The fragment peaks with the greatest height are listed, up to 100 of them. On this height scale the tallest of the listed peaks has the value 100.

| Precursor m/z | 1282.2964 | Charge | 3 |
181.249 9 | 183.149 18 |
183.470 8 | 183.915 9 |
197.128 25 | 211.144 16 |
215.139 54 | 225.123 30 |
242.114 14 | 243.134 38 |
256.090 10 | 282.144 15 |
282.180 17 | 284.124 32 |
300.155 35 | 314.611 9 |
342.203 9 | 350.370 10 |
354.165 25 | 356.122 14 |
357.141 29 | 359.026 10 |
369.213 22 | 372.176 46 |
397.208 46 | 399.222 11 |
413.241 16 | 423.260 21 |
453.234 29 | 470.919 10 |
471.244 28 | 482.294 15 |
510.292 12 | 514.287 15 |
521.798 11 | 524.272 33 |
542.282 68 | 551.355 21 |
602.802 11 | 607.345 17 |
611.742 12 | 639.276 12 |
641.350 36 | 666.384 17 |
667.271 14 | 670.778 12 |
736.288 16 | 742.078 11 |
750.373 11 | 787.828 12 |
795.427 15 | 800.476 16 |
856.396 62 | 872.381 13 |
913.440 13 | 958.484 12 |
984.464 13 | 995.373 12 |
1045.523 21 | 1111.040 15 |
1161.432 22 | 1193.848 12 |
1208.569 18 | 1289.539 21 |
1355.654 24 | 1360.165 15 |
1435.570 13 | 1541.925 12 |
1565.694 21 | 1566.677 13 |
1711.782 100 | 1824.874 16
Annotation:
m/z 423.260: y3 +YIK
m/z 551.355: y4 +K
m/z 666.384: y5 +D
m/z 795.427: y6 +E
m/z 958.484: y7 +Y
m/z 1045.523: y8 +S
m/z 1355.654: y10 +FY
m/z 1711.782: y14
m/z 856.396: y14²⁺
m/z 1824.874: y15 +I
m/z 1111.040: y19²⁺
m/z 243.134: b2 +EI
m/z 372.176: b3 +E
m/z 471.244: b4 +V
m/z 542.282: b5 +A
m/z 641.350: b6 +V
m/z 225.123: b2-H2O
m/z 354.165: b3-H2O
m/z 453.234: b4-H2O
m/z 524.272: b5-H2O
m/z 215.139: a2
m/z 514.287: a5
m/z 183.149: internal PL-CO
m/z 211.144: internal PL
m/z 242.114: internal PGS
m/z 282.144: internal EVA-H2O
m/z 282.180: internal PLA
m/z 284.124: internal EPG
m/z 300.155: internal EVA
m/z 342.203: internal IEV
m/z 357.141: internal PGSD
m/z 369.213: internal PLAS
m/z 397.208: internal DPLA
m/z 399.222: internal EVAV
m/z 413.241: internal IEVA
m/z 510.292: internal PGEII
m/z 607.345: internal PGEIIP
m/z 667.271: internal PGSDFY
Top hit: EIEVAVLGNSDPLASEPGEIIPGSDFYSYEDKYIK
Reliability: 90%
Calculated mass: 3843.8618 Da
Bonds covered: 15 of 34
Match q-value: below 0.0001
Source protein: D-alanine--D-alanine ligase (ddl, Q8KCR8)
Protein positions: 232-266
Protein's organism: Chlorobaculum tepidum
Neutral mass: 3843.867 Da

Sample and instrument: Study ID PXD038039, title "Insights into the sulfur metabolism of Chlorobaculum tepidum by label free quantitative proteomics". The material is from Chlorobaculum tepidum TLS. The protease used was trypsin. Fragmentation mode: HCD.